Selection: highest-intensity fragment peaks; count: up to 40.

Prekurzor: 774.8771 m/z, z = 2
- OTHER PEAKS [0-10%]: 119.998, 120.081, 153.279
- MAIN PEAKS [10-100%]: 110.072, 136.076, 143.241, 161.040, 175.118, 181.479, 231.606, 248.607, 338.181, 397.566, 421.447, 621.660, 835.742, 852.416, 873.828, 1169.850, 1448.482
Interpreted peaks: imm. H at 110.072; imm. Y at 136.076; y1 at 175.118; y2 at 338.181; y7 at 852.416
Candidate peptides:
  EGM(+15.99)IHISQIADYR, 90%
PTMs: oxidation on M3
Chemical formula: C66H105N19O22S
Calculated mass: 1547.7402 Da
Order not fixed by the main ion series: E1-I6, S7-D11

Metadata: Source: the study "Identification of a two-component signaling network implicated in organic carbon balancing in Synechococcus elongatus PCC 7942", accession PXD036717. Sample origin: Synechococcus elongatus PCC 7942 = FACHB-805. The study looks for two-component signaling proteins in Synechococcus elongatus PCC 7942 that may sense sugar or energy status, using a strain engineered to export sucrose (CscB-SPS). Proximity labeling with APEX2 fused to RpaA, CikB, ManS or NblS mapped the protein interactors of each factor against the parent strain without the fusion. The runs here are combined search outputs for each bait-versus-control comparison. Sample details: strain: PCC 7942; material: cells; genotype: sucrose export strain (CscB-SPS); extract: streptavidin-enriched biotinylated proteins; comparison: ManS-APEX2 bait versus parent strain without fusion. Proteolysis: trypsin. The instrument in this experiment was Q Exactive. Peaks come from MaxQuant's processed lists, in which most multiply charged fragments are given as 1+.